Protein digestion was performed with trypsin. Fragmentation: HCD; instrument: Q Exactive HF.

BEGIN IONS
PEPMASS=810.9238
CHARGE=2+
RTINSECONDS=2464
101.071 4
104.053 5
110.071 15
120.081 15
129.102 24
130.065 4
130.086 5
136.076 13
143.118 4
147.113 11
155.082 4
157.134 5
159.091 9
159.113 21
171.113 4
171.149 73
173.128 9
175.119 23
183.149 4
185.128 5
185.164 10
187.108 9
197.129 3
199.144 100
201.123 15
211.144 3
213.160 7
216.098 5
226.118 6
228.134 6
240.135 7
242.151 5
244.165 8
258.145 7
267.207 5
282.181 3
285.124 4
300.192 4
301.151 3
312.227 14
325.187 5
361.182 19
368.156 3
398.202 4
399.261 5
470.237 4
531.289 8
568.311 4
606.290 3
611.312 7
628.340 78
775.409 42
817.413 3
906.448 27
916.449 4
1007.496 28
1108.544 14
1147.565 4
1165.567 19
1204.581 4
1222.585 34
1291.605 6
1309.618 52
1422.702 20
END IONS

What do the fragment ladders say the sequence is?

The neutral mass of the precursor (m/z 810.9238, 2+) is 1619.833 Da.

From the C-terminus, the y series, with water plus one proton (19.018) as its origin:
y1 175.119: +156.101 = R
y? 361.182: +186.063 = perhaps W, or A + D, or E + G (order unknown)
y? 531.289: +170.107 = perhaps A + V, or G + L/I (order unknown)
y? 628.340: +97.051 = P
y? 775.409: +147.069 = F
y? 906.448: +131.039 = M
y? 1007.496: +101.048 = T
y? 1108.544: +101.048 = T
y? 1165.567: +57.023 = G
y? 1222.585: +57.018 = G
y? 1309.618: +87.033 = S
y? 1422.702: +113.084 = L/I
From the final y ion to the whole peptide (MH+): 198.14 = possibly V + V

b series from the N-terminal end, starting value H+ (1.007):
b2 199.144: +198.137 = possibly V + V
b3 312.227: +113.083 = L/I
b4 399.261: +87.034 = S

These singly charged ions give only part of the sequence: [198.137]LSGGTTMFP[170.107][186.063]R. Leu and Ile weigh the same, so both are written L.

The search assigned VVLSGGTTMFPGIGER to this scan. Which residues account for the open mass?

198.137 Da is VV, whose residues add up to 198.137.
170.107 Da is GI, whose residues add up to 170.106.
186.063 Da is GE, whose residues add up to 186.064.
Whole peptide: calculated 1619.834 Da, measured 1619.833.

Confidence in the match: high
Annotation:
199.144	b2
628.340	y6
171.149	a2
1309.618	y13
775.409	y7
1222.585	y12
1007.496	y9
906.448	y8
175.119	y1
1422.702	y14
361.182	y3
1165.567	y11
201.123	internal LS
120.081	immonium F
1108.544	y10
312.227	b3
185.164	internal VL-CO
173.128	internal LS-CO
531.289	y5
258.145	internal LSG
611.312	y6-NH3
213.160	internal VL
240.135	internal LSG-H2O
228.134	internal GIG
1291.605	y13-H2O
104.053	immonium M
216.098	internal GGT
325.187	internal PGIG
399.261	b4
171.113	internal GI
143.118	internal GI-CO
300.192	internal VLS
155.082	internal PG
1204.581	y12-H2O
282.181	internal VLS-H2O